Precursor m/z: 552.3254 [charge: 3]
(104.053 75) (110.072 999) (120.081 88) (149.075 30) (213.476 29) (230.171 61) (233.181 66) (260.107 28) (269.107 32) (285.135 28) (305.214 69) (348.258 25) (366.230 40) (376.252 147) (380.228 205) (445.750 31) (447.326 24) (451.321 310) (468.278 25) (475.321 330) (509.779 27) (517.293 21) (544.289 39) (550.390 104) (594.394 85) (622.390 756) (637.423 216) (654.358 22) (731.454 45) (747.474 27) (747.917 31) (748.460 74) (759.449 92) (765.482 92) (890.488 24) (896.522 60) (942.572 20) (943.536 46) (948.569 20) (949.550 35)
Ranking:
#1 (+304.21)-AVFHMQSVK(+304.21) | 0.99
Modified residues: a TMTpro tag on the N-terminus and a TMTpro tag on K9
Chemical formula: C63[13C]14H125N15[15N]4O18S
Theoretical neutral mass: 1653.9522 Da
Matched intensity: 90%
Bond coverage: 8 of 8
Protein: RING finger protein unkempt homolog (UNK, Q9C0B0)
Taxon: Homo sapiens
Assignments:
* 104.053 = immonium M
* 110.072 = immonium H
* 120.081 = immonium F
* 260.107 = int(MQ)
* 269.107 = int(HM)
* 285.135 = int(FH)
* 305.214 = intact tag
* 348.258 = a1
* 376.252 = b1
* 380.228 = b4^2+
* 445.750 = b5^2+
* 447.326 = a2
* 451.321 = y1
* 475.321 = b2
* 509.779 = b6^2+
* 517.293 = y6^2+
* 544.289 = b7-H2O^2+
* 550.390 = y2
* 594.394 = a3
* 622.390 = b3
* 637.423 = y3
* 731.454 = a4
* 747.474 = y4-H2O
* 748.460 = y4-NH3
* 759.449 = b4
* 765.482 = y4
* 890.488 = b5
* 896.522 = y5

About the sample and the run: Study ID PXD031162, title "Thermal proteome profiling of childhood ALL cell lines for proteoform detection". Organism: Homo sapiens. Cells heated 3 min at 8 temperatures (41–63 °C), freeze-thaw lysis, soluble fraction digested with Lys-C/trypsin, TMTpro 16-plex labeled (two cell lines per set), HiRIEF fractionation (pI 3-10), nanoLC C18 on Q Exactive HF, DDA top5 HCD. Conditions of this sample: material: cells; health: childhood B cell precursor acute lymphoblastic leukemia; extract: soluble protein after heat treatment; fraction: 57. The protease here was trypsin. Acquisition details: instrument Q Exactive HF, fragmentation HCD.